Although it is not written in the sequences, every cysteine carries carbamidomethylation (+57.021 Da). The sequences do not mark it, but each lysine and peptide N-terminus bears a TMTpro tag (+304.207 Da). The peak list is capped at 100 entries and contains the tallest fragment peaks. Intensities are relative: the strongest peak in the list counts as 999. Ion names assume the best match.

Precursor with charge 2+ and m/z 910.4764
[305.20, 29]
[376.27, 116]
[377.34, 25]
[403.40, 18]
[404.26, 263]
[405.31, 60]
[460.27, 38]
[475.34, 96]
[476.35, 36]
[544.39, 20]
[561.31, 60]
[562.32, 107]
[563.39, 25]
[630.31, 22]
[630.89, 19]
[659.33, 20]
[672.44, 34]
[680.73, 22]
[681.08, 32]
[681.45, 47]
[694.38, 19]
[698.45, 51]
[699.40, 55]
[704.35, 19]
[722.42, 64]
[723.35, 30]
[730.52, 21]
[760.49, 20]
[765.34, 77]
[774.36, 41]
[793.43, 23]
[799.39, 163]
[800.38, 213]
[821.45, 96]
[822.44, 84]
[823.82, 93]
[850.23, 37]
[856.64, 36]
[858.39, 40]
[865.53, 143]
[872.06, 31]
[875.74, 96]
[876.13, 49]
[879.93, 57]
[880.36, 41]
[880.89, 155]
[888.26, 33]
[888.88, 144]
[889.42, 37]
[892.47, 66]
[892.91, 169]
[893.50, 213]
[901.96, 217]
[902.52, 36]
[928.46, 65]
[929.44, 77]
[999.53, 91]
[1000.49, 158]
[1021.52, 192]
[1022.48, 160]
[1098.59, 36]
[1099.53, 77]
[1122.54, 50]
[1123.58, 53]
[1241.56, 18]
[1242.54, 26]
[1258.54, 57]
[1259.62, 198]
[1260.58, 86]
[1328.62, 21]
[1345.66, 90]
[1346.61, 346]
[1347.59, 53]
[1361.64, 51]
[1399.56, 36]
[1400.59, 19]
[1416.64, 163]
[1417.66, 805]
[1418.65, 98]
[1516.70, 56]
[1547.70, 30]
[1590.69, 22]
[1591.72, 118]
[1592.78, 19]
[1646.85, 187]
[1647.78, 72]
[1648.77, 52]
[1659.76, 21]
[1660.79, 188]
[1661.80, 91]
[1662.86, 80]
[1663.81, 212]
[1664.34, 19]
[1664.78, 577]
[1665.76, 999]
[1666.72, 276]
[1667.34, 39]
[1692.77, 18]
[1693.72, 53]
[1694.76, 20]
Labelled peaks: 376.27 [a1], 404.26 [b1], 405.31 [b1 M+1], 460.27 [y3], 475.34 [b2], 476.35 [b2 M+1], 561.31 [y4], 562.32 [b3], 563.39 [b3 M+1], 694.38 [a4], 698.45 [y5], 704.35 [b4-H2O], 722.42 [b4], 723.35 [b4 M+1], 793.43 [a5], 799.39 [y6], 821.45 [b5], 892.47 [b6], 928.46 [y7], 999.53 [y8], 1021.52 [b7], 1098.59 [y9], 1122.54 [b8], 1258.54 [y10], 1259.62 [b9], 1260.58 [b9 M+1], 1328.62 [y11-NH3], 1345.66 [y11], 1399.56 [y12-NH3], 1400.59 [y12-NH3 M+1], 1416.64 [y12]
Best candidate: VASCVAETHTWVR, 99%
Modified residues: only the fixed ones; Formula: C73[13C]7H127N21[15N]2O23S; Calculated monoisotopic mass: 1818.9371 Da; Share of listed intensity explained: 25%; Cleavages seen: 10 of 12; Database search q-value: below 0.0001; Protein match: Radical SAM domain protein (KY5_6968c, A0A291QKE9); Position in protein: 153-165; Protein's organism: Streptomyces formicae; Observed mass: 1818.938 Da

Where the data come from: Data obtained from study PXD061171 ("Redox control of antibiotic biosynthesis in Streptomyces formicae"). Sample source (organism): Streptomyces formicae. The sample: material: whole-cell biomass; medium: SFM agar; time: 5 days growth. Peptides were produced with trypsin as the protease. Which instrument and fragmentation? Orbitrap Eclipse and CID. MS2 resolution: low (0.5 m/z tolerance).